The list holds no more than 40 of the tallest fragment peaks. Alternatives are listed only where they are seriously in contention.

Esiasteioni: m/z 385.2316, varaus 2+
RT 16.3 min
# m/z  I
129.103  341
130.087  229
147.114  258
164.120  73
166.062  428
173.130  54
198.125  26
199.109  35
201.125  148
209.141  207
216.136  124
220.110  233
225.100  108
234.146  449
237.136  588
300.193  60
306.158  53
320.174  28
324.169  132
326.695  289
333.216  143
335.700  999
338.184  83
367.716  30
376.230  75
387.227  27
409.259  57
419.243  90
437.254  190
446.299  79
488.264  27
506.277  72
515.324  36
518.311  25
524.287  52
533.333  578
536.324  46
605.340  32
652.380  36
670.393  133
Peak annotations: y6 2+ (335.70), b2 (237.14), y5 (533.33), y2 (234.15), y1-H2O (129.10), y6-H2O 2+ (326.70), y1 (147.11), y1-NH3 (130.09), a2 (209.14), b4 (437.25), int(SL) (201.13), y3 (333.22), y6 (670.39), b3 (324.17), y2-H2O (216.14), int(HS) (225.10), b4-H2O (419.24), int(HSL) (338.18), y4 (446.30), parent-H2O 2+ (376.23), int(SLV) (300.19), a4 (409.26), int(SL-CO) (173.13), b3-H2O (306.16), b5 (536.32), y6-H2O (652.38), y5-H2O (515.32), b6-H2O (605.34), int(HSL-H2O) (320.17), int(SLVS) (387.23), b5-H2O (518.31)
Call: VHSLVSK (high, 99%)
PTMs: none
Chemical formula: C34H60N10O10
Calculated monoisotopic mass: 768.4494 Da
Mass error: -1.0 ppm
Cleavages seen: 6 of 6
Observed mass: 768.449 Da

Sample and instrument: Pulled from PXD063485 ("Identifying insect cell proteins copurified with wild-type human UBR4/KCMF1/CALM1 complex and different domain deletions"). Sample from Trichoplusia ni. Experimental condition: strain: High Five cells; material: purified recombinant human UBR4/KCMF1/CALM1 complex with copurified insect proteins; extract: HisTrap affinity and size-exclusion purification. Proteolysis: trypsin. Instrument: Orbitrap Exploris 480; fragmentation: HCD.